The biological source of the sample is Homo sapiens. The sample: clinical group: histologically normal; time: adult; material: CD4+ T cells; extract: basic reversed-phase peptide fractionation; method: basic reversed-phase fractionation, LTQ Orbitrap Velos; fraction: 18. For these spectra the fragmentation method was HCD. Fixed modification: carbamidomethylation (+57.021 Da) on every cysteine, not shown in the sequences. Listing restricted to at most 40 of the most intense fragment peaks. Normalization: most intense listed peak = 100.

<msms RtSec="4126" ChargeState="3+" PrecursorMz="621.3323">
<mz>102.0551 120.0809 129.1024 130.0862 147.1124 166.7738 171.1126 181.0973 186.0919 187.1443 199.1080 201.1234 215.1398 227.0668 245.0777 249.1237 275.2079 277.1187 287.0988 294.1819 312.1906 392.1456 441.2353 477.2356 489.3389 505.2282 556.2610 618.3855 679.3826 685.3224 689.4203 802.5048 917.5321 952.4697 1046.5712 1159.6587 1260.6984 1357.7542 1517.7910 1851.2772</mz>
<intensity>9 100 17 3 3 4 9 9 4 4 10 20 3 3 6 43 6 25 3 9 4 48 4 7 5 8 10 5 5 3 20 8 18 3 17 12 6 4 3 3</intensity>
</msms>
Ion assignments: {"147.1124": "y1 +K", "275.2079": "y2 +K", "489.3389": "y4 +TL", "618.3855": "y5 +E", "689.4203": "y6 +A", "802.5048": "y7 +L", "917.5321": "y8 +D", "1046.5712": "y9 +E", "1159.6587": "y10 +L", "1260.6984": "y11 +T", "1357.7542": "y12 +P", "679.3826": "y12^2", "277.1187": "b2 +FE", "392.1456": "b3 +D", "505.2282": "b4 +I", "129.1024": "y1-18", "130.0862": "y1-17", "685.3224": "b6-18", "249.1237": "a2", "477.2356": "a4", "171.1126": "int. PT-28", "181.0973": "int. PT-18", "187.1443": "int. TL-28", "199.1080": "int. PT", "215.1398": "int. TL", "227.0668": "int. ED-18", "245.0777": "int. ED", "294.1819": "int. IPT-18", "312.1906": "int. IPT", "441.2353": "int. PTLE", "556.2610": "int. PTLED", "102.0551": "E immonium", "120.0809": "F immonium"}
Rank 1: FEDIPTLEDLAETLKK
Chance of being right: 0.99
Other possibilities: none
PTMs: none | Elemental formula: C84H136N18O29 | Error: +1.6 ppm | Matched intensity: 92% | Backbone bonds with an ion: 13 of 15 | Source protein: Gamma-interferon-inducible protein 16 (IFI16, Q16666) | Residues: 69-84 | Taxon: Homo sapiens | Measured neutral mass: 1860.975 Da